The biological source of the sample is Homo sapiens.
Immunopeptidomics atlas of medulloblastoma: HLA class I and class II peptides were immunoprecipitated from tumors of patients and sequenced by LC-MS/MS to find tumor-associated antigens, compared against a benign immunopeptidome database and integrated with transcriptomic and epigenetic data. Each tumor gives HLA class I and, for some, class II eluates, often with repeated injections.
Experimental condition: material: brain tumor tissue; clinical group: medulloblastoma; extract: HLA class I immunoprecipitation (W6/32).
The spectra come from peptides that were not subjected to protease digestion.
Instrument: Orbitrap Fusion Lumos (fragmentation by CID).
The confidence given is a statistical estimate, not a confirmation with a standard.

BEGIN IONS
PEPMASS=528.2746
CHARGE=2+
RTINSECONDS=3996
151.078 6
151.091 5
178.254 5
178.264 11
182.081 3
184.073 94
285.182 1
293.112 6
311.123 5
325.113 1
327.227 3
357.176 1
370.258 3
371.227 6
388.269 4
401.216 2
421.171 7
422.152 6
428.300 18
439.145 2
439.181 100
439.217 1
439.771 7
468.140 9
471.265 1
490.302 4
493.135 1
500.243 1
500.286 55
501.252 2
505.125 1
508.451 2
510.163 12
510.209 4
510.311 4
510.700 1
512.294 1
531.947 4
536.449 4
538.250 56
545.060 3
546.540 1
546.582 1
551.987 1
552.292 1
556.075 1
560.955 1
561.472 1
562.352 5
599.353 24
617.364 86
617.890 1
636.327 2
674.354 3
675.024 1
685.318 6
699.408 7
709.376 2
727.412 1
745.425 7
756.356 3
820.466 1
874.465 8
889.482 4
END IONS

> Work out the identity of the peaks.
y1 182.08
y2 311.12
y3 439.18
y4 538.25
y5 685.32
y6 756.36
b4 371.23
b6 617.36
b7 745.43
b8 874.47
y2-H2O 293.11
y3-H2O 421.17
y3-NH3 422.15
b5-H2O 500.29
b6-H2O 599.35
b7-H2O 727.41
int(VQE) 357.18

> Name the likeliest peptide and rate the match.
VTVAFVQEY, 0.99

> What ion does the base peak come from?
The ion y3 accounts for m/z 439.181: the last 3 residues (QEY), charge 1+.

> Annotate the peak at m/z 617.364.
Identity of m/z 617.364: b6 - the first 6 residues (VTVAFV), charge 1+.

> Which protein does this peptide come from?
Calcium-transporting ATPase type 2C member 1 (ATP2C1, P98194), residues 114 to 122.

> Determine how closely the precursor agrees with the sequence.
Computed m/z 528.2740, giving +1.1 ppm error.